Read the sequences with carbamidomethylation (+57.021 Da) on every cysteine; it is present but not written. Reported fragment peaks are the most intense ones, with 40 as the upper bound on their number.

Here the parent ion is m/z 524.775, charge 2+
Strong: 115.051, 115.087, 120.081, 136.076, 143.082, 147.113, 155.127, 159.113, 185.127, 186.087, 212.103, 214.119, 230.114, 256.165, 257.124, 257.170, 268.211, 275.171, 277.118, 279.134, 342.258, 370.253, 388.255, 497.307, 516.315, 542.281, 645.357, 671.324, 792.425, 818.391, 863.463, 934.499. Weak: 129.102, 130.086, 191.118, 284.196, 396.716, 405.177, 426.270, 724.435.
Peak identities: y1 at 147.11, y2 at 275.17, y3 at 388.26, y4 at 516.32, y5 at 645.36, y6 at 792.43, y6^2 at 396.72, y7 at 863.46, y8 at 934.50, b1 at 115.05, b2 at 186.09, b3 at 257.12, y1-18 at 129.10, y1-17 at 130.09, internal AA-28 at 115.09, internal AA at 143.08, internal FE at 277.12, internal FEQ at 405.18, imm. F at 120.08
Rank 1: [Carbamyl]-AAAFEQLQK
P(correct): 0.99
Next best: none
Mods: carbamylation on the N-terminus
Elemental formula: C46H73N13O15
From protein: Mitochondrial import receptor subunit TOM70 (TOMM70, O94826)
Protein positions: 160-168
Taxon: Homo sapiens
Precursor neutral mass: 1047.535 Da

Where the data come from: The origin of the sample is Homo sapiens. Sample details: material: cells; strain: 143B.TK- and its rho0 derivative (mixed); method: SILAC labelling, Q Exactive; silac mix: rho0 cells versus parental 143B.TK- cells. Digested with trypsin. Fragmentation type: HCD.